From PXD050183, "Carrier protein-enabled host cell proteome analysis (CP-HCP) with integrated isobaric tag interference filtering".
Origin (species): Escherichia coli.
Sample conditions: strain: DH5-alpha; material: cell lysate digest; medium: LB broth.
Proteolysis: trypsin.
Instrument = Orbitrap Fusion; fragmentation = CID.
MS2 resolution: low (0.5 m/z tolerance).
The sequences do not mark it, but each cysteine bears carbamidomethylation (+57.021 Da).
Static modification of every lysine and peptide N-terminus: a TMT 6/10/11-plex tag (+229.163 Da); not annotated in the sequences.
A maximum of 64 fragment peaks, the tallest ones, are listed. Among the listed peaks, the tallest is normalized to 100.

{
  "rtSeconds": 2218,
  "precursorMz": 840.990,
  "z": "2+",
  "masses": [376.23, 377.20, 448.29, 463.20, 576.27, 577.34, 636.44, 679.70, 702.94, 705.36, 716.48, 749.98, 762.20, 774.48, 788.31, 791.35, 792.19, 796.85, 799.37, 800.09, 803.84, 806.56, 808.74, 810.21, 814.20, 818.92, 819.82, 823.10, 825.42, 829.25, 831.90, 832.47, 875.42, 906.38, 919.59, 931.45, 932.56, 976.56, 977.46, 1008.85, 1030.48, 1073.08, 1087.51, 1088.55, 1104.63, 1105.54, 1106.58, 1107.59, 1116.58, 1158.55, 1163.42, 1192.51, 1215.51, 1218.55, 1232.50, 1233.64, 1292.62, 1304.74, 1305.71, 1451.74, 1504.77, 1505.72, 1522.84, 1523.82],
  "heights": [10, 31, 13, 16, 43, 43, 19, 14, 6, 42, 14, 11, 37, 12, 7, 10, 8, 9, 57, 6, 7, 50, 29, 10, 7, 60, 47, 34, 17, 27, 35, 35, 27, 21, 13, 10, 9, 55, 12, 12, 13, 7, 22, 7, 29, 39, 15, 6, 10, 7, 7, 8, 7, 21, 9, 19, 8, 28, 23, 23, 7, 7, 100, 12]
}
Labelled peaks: y1 +K at 376.23, y2 +S at 463.20, y3 +L at 576.27, y5 +TE at 806.56, y6 +I at 919.59, y7 +G at 976.56, y8 +Q at 1104.63, y9 +E at 1233.64, y10 +A at 1304.74, b1 +F at 377.20, b2 +A at 448.29, b6 at 875.42, b8 +TE at 1105.54, b9 +L at 1218.55, b10 +S at 1305.71, y5-H2O at 788.31, y9-H2O at 1215.51, b8-H2O at 1087.51, b4 or y4 at 705.36, parent-H2O++ at 831.90, y7 13C at 977.46, b8 13C at 1106.58
Hits:
- FAEQGITELSK, probability 99%
Calculated mass: 1679.9500 Da; Bonds covered: 9 of 10; Protein's organism: Escherichia coli; Observed mass: 1679.965 Da